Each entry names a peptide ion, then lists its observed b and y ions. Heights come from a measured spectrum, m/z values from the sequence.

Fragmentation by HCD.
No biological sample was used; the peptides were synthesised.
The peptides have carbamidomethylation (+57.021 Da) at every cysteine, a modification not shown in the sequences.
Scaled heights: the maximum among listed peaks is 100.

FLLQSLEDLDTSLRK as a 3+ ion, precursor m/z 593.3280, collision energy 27
261.160 (rel. 28) b2
302.692 (rel. 2) y5++
374.244 (rel. 4) b3
502.302 (rel. 2) b4
538.783 (rel. 2) y9++
604.378 (rel. 4) y5
638.841 (rel. 31) y11++
702.870 (rel. 29) y12++
719.405 (rel. 4) y6
759.412 (rel. 100) y13++
815.954 (rel. 13) y14++
832.489 (rel. 3) y7
947.516 (rel. 4) y8
1076.558 (rel. 3) y9
1276.674 (rel. 4) y11

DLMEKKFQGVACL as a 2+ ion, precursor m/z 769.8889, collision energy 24
132.102 (rel. 3) y1
229.118 (rel. 45) b2
292.133 (rel. 100) y2
360.159 (rel. 24) b3
363.170 (rel. 59) y3
462.238 (rel. 5) y4
489.201 (rel. 23) b4
519.260 (rel. 22) y5
525.792 (rel. 5) y9++
588.808 (rel. 10) b10++
590.313 (rel. 25) y10++
617.296 (rel. 6) b5
624.326 (rel. 25) b11++
647.318 (rel. 27) y6
655.833 (rel. 66) y11++
704.342 (rel. 73) b12++
712.375 (rel. 60) y12++
745.391 (rel. 15) b6
794.387 (rel. 15) y7
892.460 (rel. 18) b7
922.482 (rel. 28) y8
1020.518 (rel. 36) b8
1050.576 (rel. 27) y9
1176.608 (rel. 47) b10
1179.619 (rel. 19) y10
1247.645 (rel. 34) b11

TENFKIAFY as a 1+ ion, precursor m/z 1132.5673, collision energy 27
231.098 (rel. 8) b2
345.140 (rel. 29) b3
492.209 (rel. 41) b4
620.304 (rel. 27) b5
641.366 (rel. 15) y5
733.388 (rel. 100) b6
788.434 (rel. 4) y6
804.425 (rel. 69) b7
902.477 (rel. 6) y7
951.493 (rel. 49) b8

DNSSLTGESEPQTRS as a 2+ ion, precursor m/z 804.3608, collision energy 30
230.077 (rel. 29) b2
262.151 (rel. 9) y2
317.109 (rel. 13) b3
363.199 (rel. 8) y3
404.141 (rel. 9) b4
517.225 (rel. 7) b5
546.252 (rel. 6) y10++
588.310 (rel. 93) y5
618.273 (rel. 9) b6
717.353 (rel. 22) y6
804.385 (rel. 90) y7
933.427 (rel. 14) y8
990.449 (rel. 93) y9
1091.496 (rel. 100) y10
1204.580 (rel. 26) y11
1291.612 (rel. 19) y12

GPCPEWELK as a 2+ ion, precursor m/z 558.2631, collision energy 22
147.113 (rel. 6) y1
155.081 (rel. 11) b2
260.197 (rel. 7) y2
315.112 (rel. 62) b3
389.239 (rel. 3) y3
481.226 (rel. 24) y7++
529.752 (rel. 13) y8++
541.208 (rel. 1) b5
575.319 (rel. 5) y4
704.361 (rel. 1) y5
727.287 (rel. 2) b6
801.414 (rel. 100) y6
856.329 (rel. 5) b7
961.445 (rel. 26) y7
969.413 (rel. 5) b8